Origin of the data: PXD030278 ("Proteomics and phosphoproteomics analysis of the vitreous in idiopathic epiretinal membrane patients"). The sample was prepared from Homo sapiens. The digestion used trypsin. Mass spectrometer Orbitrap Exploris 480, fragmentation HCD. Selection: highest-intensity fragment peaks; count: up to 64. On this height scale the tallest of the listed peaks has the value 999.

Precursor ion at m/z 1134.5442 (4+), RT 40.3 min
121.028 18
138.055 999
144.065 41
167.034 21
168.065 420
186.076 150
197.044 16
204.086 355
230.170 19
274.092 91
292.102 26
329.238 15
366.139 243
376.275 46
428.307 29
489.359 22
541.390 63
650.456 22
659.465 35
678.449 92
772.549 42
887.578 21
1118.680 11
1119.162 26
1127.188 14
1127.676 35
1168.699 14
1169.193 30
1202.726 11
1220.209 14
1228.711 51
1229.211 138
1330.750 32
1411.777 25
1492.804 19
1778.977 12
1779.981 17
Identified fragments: none
Peptide: unidentified
Precursor neutral mass: 4534.148 Da